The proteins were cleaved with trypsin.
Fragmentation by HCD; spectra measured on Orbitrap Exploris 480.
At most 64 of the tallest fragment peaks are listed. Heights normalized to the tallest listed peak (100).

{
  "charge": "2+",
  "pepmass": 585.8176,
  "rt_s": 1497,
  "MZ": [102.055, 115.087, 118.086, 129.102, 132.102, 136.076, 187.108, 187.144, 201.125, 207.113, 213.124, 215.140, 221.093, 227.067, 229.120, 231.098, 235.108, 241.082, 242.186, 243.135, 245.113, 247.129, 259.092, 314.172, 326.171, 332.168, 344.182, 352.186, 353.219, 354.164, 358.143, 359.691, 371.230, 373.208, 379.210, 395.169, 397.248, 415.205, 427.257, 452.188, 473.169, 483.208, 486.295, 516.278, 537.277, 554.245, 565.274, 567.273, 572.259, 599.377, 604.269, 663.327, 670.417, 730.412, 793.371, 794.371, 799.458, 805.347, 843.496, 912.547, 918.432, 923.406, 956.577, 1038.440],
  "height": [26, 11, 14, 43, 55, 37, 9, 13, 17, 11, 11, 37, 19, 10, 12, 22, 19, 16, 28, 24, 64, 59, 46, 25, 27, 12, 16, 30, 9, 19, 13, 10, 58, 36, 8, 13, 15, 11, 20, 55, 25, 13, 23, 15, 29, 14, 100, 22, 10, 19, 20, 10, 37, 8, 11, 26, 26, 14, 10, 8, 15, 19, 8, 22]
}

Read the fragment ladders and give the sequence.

Precursor (2+) at m/z 585.8176: neutral mass 1169.621 Da.

y series, read from the C-terminus, starting from water plus a proton (19.018):
y2 245.113: +226.095 = possibly E + P (order not shown)
y3 373.208: +128.095 = K
y4 486.295: +113.087 = L/I
y5 599.377: +113.082 = L/I
y6 670.417: +71.040 = A
y7 799.458: +129.041 = E
y8 912.547: +113.089 = L/I
Taking the last y ion from MH+ leaves 258.08 = a gap consistent with E + E

From a start of one proton (1.007), the b ions read from the N-terminal end:
b2 259.092: +258.085 = a gap consistent with E + E
b? 572.259: +313.167 = a gap that this step does not resolve

The steps fix <gap 258.085>LEALLK<gap 226.095>, where a mass stands for residues that they leave open. L is written for L/I.

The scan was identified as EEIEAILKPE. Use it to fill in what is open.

258.085: EE, 258.085 by calculation
226.095: PE, 226.095 by calculation
Total: 1169.618 Da calculated, 1169.621 Da from the precursor.

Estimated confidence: 99%
Assignments: 102.06 = a1; 231.10 = a2; 241.08 = b2-H2O; 245.11 = y2; 259.09 = b2; 314.17 = int IEA; 344.18 = a3; 354.16 = b3-H2O; 373.21 = y3; 427.26 = int IEAI; 483.21 = b4-H2O; 486.30 = y4; 554.25 = b5-H2O; 572.26 = b5; 599.38 = y5; 670.42 = y6; 799.46 = y7; 912.55 = y8